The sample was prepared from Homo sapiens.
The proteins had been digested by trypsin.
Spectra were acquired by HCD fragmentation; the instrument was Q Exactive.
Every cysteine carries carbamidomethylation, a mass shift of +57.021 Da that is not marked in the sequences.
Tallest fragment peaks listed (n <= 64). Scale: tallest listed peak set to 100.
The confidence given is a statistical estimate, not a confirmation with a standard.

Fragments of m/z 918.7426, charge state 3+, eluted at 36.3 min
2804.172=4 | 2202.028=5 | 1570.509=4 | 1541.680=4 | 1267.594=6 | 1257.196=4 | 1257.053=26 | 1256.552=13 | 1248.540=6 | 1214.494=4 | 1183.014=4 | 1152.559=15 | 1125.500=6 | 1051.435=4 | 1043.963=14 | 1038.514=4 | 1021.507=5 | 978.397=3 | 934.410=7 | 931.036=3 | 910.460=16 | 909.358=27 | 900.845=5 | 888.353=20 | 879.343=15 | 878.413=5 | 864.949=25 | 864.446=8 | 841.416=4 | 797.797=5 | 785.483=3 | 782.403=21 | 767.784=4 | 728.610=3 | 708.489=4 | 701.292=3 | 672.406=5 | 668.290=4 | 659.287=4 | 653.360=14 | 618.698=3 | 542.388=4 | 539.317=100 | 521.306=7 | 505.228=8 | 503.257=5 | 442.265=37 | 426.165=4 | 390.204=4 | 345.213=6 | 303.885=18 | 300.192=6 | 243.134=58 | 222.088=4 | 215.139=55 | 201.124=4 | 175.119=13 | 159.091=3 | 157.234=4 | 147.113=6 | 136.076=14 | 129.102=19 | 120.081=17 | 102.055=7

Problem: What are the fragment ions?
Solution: y1+ +K = 147.11, y3+ +PT = 345.21, y4+ +P = 442.27, y5+ +P = 539.32, y6+ +N = 653.36, y7+ +E = 782.40, y8+ +Q = 910.46, y9+ +Q = 1038.51, y10+ +N = 1152.56, y11+ +D = 1267.59, y15++ = 878.41, y18++ +SED = 1043.96, y19++ +Y = 1125.50, y20++ +D = 1183.01, y21++ +F = 1256.55, b2+ +LE = 243.13, b3+ +F = 390.20, b4+ +D = 505.23, b5+ +Y = 668.29, b17++ = 1051.44, y1-H2O+ = 129.10, y5-H2O+ = 521.31, b16-NH3++ = 978.40, a2+ = 215.14, FDY internal = 426.17, immonium E = 102.06, immonium F = 120.08, immonium Y = 136.08, immonium W = 159.09, y21++ M+1 = 1257.05

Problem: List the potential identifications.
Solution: LEFDYSEDKSSWDNQQENPPPTK
Match confidence: high, 99%
Alternatives: none

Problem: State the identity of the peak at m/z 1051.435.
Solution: mz=1051.435; ion=b17++; description=the first 17 residues (LEFDYSEDKSSWDNQQE), charge 2+

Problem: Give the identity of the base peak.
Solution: That peak, m/z 539.317, is y5+: the last 5 residues (PPPTK), charge 1+.

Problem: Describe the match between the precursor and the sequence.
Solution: The deviation from the calculated m/z of 918.7437 is -1.2 ppm.